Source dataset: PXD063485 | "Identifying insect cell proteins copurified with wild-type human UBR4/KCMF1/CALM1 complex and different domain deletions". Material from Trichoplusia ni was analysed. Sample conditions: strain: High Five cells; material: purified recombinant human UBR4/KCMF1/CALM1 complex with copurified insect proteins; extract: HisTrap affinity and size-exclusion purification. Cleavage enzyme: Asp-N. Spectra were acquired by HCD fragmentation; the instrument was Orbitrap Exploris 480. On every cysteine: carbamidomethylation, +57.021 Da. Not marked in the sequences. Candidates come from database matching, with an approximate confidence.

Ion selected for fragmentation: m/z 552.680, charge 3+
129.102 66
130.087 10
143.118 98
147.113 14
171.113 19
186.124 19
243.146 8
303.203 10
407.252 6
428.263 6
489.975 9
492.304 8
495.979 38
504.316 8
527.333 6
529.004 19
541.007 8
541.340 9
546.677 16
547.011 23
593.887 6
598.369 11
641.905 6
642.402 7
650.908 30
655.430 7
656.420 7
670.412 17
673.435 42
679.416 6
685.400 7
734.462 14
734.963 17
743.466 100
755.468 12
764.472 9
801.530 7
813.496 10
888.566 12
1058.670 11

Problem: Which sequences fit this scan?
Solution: {"AVGKNKGLSKGGKKGVK": 0.99}

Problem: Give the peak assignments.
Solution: 129.102 = y1-H2O, 130.087 = y1-NH3, 143.118 = a2, 147.113 = y1, 171.113 = b2, 186.124 = GK internal, 243.146 = KN internal, 303.203 = y3, 428.263 = GKNK internal, 492.304 = b10²⁺, 495.979 = y15³⁺, 529.004 = y16³⁺, 546.677 = prec-H2O³⁺, 547.011 = prec-NH3³⁺, 593.887 = y12²⁺, 598.369 = b6, 641.905 = y13-H2O²⁺, 642.402 = y13-H2O²⁺ isotope, 650.908 = y13²⁺, 673.435 = y7, 734.462 = y15-H2O²⁺, 734.963 = y15-H2O²⁺ isotope, 743.466 = y15²⁺, 755.468 = b16²⁺, 801.530 = y8, 888.566 = y9, 1058.670 = y11